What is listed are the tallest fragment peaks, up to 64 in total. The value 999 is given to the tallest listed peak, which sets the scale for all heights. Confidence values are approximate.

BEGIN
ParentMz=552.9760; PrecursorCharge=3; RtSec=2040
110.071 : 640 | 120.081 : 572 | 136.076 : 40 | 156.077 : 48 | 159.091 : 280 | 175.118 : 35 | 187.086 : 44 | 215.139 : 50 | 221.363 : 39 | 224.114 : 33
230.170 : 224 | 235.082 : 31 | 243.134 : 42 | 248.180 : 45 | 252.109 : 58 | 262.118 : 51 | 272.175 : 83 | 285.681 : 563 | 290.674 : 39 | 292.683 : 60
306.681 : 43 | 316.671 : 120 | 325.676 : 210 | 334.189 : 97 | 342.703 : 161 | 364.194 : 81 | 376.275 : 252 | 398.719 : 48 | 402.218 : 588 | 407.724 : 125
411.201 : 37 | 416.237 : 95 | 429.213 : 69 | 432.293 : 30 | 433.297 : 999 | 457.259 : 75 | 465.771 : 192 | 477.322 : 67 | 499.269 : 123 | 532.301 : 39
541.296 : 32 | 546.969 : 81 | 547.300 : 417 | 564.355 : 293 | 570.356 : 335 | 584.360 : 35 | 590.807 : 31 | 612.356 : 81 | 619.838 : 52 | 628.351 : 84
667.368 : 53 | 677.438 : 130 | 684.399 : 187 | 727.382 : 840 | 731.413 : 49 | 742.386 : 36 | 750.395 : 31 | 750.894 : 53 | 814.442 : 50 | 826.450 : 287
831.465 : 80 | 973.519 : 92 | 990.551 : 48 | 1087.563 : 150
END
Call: [TMT6plex]-GDPIDVFNHGK[TMT6plex], probability 0.99
Modifications: a TMT 6/10/11-plex tag on the N-terminus and a TMT 6/10/11-plex tag on K11 | Monoisotopic mass: 1655.9037 Da | Matched intensity: 77% | Backbone bonds with an ion: 9 of 10 | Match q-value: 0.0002 | Neutral mass: 1655.906 Da
Labelled peaks: 110.071 = imm. H, 120.081 = imm. F, 224.114 = internal NH-CO, 230.170 = whole tag, 252.109 = internal NH, 262.118 = internal FN, 285.681 = y3^2, 334.189 = y4-NH3^2, 342.703 = y4^2, 376.275 = y1, 402.218 = b2, 407.724 = y5-NH3^2, 416.237 = y5^2, 433.297 = y2, 457.259 = y6-NH3^2, 465.771 = y6^2, 499.269 = b3, 546.969 = parent-H2O^3, 547.300 = parent-NH3^3, 570.356 = y3, 584.360 = a4, 612.356 = b4, 619.838 = y9-NH3^2, 628.351 = y9^2, 667.368 = y4-NH3, 684.399 = y4, 727.382 = b5, 814.442 = y5-NH3, 826.450 = b6, 831.465 = y5, 973.519 = b7, 1087.563 = b8

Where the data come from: Organism(s): Oceanidesulfovibrio marinus. Cells lysed by sonication in 8 M urea; reduced, alkylated, trypsin digested; TMT labelled, pooled; high-pH reverse-phase fractionation; nanoLC-MS/MS on Q Exactive Plus, NSI positive mode, data-dependent acquisition. Recorded for this sample: run type: fraction series; strain: CS1; material: cells. Cleaved with trypsin. Mass spectrometer Q Exactive Plus, fragmentation HCD.